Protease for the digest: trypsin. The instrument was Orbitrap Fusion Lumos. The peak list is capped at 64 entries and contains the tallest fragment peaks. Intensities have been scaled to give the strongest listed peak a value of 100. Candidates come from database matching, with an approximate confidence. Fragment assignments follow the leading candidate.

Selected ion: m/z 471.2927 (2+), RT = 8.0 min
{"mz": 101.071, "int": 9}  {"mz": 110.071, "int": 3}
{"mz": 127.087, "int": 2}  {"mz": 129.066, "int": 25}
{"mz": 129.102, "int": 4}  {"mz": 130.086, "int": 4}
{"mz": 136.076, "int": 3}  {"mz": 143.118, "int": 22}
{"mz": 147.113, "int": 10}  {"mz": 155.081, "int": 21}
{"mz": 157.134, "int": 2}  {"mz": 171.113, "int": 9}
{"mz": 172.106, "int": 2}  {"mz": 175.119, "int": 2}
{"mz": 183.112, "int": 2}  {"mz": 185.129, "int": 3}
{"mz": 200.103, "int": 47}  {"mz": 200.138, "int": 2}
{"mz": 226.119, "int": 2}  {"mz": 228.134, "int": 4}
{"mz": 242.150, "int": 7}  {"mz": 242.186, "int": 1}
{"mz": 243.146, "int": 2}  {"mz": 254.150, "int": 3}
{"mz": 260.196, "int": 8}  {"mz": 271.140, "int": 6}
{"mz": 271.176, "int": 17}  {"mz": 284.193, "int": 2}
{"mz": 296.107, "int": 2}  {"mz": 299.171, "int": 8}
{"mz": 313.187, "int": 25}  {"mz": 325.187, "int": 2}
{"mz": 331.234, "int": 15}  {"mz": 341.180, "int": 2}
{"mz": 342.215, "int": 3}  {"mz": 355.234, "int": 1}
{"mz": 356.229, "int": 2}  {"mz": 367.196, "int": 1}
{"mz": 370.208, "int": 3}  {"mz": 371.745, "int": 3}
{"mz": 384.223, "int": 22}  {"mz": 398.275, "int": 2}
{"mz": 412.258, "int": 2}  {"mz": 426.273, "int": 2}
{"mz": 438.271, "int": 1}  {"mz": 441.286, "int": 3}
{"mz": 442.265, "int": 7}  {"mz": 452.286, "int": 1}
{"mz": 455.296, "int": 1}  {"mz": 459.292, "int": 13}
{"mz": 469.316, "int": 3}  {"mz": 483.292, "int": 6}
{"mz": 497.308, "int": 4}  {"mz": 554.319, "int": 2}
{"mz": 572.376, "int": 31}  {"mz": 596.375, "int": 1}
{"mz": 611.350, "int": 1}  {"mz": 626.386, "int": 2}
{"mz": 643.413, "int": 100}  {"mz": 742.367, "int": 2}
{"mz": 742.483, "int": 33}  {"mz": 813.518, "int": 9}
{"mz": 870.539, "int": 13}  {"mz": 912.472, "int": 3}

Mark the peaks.
147.113	y1 +K
260.196	y2 +L
331.234	y3 +A
459.292	y4 +Q
572.376	y5 +L
643.413	y6 +A
742.483	y7 +V
371.745	y7++
813.518	y8 +A
870.539	y9 +G
129.066	b2 +AG
200.103	b3 +A
299.171	b4 +V
370.208	b5 +A
483.292	b6 +L
611.350	b7 +Q
129.102	y1-H2O
130.086	y1-NH3
242.186	y2-H2O
442.265	y4-NH3
626.386	y6-NH3
101.071	a2
172.106	a3
271.176	a4
342.215	a5
455.296	a6
143.118	AV-CO internal
157.134	AL-CO internal
171.113	AV internal
185.129	AL internal
228.134	GAV internal
242.150	LQ internal
313.187	ALQ internal
355.234	AVAL internal
384.223	ALQA internal
412.258	VALQ internal
426.273	LQAL internal

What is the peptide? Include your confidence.
AGAVALQALK (0.99)

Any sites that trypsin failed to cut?
None were missed.

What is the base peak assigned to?
The peak at m/z 643.413 belongs to y6, i.e. the last 6 residues (ALQALK), charge 1+.

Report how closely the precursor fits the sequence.
Theoretical m/z 471.2926; mass error +0.3 ppm.

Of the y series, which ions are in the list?
y1, y2, y3, y4, y5, y6, y7, y8 and y9.